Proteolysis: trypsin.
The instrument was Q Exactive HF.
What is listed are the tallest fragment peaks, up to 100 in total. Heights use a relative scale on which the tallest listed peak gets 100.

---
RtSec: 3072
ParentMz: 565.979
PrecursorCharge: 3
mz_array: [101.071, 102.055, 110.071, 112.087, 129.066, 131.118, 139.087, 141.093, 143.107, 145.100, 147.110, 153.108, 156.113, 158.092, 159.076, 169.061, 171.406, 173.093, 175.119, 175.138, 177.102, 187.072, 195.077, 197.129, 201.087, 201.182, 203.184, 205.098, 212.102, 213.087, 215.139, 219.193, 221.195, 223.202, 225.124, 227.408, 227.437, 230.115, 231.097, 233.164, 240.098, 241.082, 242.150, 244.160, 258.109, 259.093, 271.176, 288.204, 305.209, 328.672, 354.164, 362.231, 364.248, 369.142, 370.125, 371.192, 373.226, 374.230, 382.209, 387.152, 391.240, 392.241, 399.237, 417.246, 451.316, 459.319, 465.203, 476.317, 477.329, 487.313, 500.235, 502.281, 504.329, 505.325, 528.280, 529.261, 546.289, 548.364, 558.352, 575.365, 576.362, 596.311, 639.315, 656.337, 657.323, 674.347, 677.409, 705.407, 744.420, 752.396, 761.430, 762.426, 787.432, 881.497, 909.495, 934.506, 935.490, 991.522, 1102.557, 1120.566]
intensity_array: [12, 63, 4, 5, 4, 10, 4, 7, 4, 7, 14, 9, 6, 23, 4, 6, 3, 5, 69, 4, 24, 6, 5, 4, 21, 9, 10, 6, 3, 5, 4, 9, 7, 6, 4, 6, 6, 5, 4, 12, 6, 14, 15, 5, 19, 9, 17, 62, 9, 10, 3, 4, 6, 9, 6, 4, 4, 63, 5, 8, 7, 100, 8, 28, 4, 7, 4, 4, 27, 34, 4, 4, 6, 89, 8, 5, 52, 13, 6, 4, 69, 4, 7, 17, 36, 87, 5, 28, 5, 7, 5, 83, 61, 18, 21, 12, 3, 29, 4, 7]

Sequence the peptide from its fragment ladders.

The precursor m/z of 565.979 at charge 3+ translates to a neutral mass of 1694.915 Da.

y series (read from the C-terminus; start 19.018, water plus a proton):
y1 175.119: +156.101 = R
y2 288.204: +113.085 = L/I
y3 417.246: +129.042 = E
y4 546.289: +129.043 = E
y5 674.347: +128.058 = Q
y6 787.432: +113.085 = L/I
y7 934.506: +147.074 = F
y8 991.522: +57.016 = G
y9 1120.566: +129.044 = E
From the last y ion up to MH+: 575.36 = a stretch of undetermined residues

Reading the b ions from the N-terminus, with a proton (1.007) as the start:
b1 392.241: +391.234 = S with the terminal +304.21
b2 505.325: +113.084 = L/I
b3 576.362: +71.037 = A
b4 705.407: +129.045 = E
b5 762.426: +57.019 = G
b6 909.495: +147.069 = F

matched_peptide = [+304.2054]-SLAEGFLQEELR; calculated_mass = 1694.915 Da. The steps do not tell L from I, so the letters chosen there are not shown by the ladders.

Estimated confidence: secure, 99%
Marked peaks:
imm(Q)	101.071
imm(E)	102.055
imm(R-NH3)	112.087
y1-NH3	158.092
internal-EG-CO	159.076
internal-EG-H2O	169.061
internal-AE-CO	173.093
y1	175.119
internal-GF-CO	177.102
internal-EG	187.072
internal-AE	201.087
internal-GF	205.098
internal-QE-CO	230.115
internal-EE-CO	231.097
internal-QE-H2O	240.098
internal-EE-H2O	241.082
internal-LQ	242.150
internal-QE	258.109
internal-EE	259.093
y2-NH3	271.176
y2	288.204
y5-H2O 2+	328.672
a1	364.248
internal-QEE-H2O	369.142
internal-LQE	371.192
internal-QEE	387.152
b1	392.241
y3-H2O	399.237
y3	417.246
a2	477.329
b2-H2O	487.313
internal-LQEE	500.235
b2	505.325
y4-H2O	528.280
y4-NH3	529.261
y4	546.289
a3	548.364
b3-H2O	558.352
b3	576.362
y10 2+	596.311
y5-H2O	656.337
y5-NH3	657.323
y5	674.347
a4	677.409
b4	705.407
b5-H2O	744.420
b5	762.426
y6	787.432
b6	909.495
y7	934.506
y8	991.522
y9-H2O	1102.557
y9	1120.566